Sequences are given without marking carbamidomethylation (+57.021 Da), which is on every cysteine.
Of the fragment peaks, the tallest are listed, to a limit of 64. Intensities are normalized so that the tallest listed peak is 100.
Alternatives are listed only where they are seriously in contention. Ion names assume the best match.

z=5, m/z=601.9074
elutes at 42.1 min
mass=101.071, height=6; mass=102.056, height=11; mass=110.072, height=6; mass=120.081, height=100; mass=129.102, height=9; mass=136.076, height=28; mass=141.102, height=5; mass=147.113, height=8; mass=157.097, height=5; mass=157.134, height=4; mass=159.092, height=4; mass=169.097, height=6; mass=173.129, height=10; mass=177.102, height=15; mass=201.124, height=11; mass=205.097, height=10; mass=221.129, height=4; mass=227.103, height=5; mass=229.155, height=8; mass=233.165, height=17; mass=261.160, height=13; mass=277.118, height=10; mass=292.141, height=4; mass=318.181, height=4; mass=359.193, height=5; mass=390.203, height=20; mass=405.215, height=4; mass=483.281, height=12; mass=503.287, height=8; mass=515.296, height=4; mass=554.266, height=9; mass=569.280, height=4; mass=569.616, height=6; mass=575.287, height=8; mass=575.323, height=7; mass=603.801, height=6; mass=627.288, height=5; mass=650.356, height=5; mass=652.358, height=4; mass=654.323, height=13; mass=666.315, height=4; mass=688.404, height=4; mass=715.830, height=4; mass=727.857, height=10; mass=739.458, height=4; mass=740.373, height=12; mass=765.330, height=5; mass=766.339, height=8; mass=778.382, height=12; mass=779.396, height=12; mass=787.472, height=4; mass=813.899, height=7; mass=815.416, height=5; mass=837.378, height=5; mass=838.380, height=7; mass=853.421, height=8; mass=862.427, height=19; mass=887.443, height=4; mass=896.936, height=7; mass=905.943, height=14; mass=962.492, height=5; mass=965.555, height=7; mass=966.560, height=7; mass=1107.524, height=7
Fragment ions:
y1+ +K	147.113
y3+ +PD	359.193
y4+ +R	515.296
y5+ +H	652.358
y6+ +Y	815.416
y8+ +YE	1107.524
y8++	554.266
y9++ +V	603.801
y10++ +T	654.323
y11++ +F	727.857
y12++ +T	778.382
y13++ +A	813.899
y14++ +P	862.427
y14+++	575.287
y15++ +S	905.943
y16++ +L	962.492
b2+ +IF	261.160
b3+ +E	390.203
b4+ +L	503.287
b5+ +F	650.356
b6+ +E	779.396
y1-H2O+	129.102
y14-H2O++	853.421
y15-H2O++	896.936
a2+	233.165
int(PA-CO)	141.102
int(VG)	157.097
int(PA)	169.097
int(LS-CO)	173.129
int(GF-CO)	177.102
int(LS)	201.124
int(GF)	205.097
int(FE)	277.118
int(GFL)	318.181
int(GFLS)	405.215
imm E	102.056
imm H	110.072
imm F	120.081
imm Y	136.076
Suggested sequence: IFELFEVGFLSPATFTVYEYHRPDK
Reliability: 99%
Modifications: none
Mass error: -0.2 ppm
Intensity explained: 76%
Backbone bonds with an ion: 19 of 24
Taxon: Homo sapiens
Order not shown by the fragments: I1-F2, V7-F9, Y18-E19, P23-D24

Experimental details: The sample was taken from Homo sapiens. Protease for the digest: trypsin. Fragmentation was done with HCD.